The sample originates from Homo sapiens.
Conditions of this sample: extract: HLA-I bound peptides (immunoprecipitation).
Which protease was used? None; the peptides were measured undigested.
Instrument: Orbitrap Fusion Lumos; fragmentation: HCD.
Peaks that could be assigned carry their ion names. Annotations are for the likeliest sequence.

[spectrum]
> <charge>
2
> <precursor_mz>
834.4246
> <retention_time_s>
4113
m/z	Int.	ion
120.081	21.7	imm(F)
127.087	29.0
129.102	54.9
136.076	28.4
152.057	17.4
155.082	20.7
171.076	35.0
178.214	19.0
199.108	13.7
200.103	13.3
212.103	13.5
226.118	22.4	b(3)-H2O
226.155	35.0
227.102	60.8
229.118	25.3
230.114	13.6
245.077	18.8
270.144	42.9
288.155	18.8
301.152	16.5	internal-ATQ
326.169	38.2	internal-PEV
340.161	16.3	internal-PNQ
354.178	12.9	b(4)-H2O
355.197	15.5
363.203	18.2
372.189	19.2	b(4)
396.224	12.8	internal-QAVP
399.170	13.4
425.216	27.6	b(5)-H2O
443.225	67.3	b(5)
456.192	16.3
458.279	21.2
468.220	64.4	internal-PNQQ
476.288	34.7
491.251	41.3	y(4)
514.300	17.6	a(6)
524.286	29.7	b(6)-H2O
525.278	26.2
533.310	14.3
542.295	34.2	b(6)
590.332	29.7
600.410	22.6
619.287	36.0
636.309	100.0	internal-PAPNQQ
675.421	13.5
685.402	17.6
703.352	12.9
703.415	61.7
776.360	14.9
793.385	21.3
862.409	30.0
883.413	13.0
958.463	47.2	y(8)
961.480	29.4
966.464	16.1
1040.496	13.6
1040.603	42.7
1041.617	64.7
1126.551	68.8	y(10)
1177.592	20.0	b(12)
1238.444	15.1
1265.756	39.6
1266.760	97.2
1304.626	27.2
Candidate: AATQAVPAPNQQPEVF
Reliability: 0.90
Modifications: none
Precursor error: +1.9 ppm
Matched intensity: 35%
From protein: Aldehyde dehydrogenase, mitochondrial (ALDH2, P05091)
Protein positions: 20-35
Observed mass: 1666.835 Da
Stretches of unproven order: A1-Q4, P7-A8, P9-Q12, P13-F16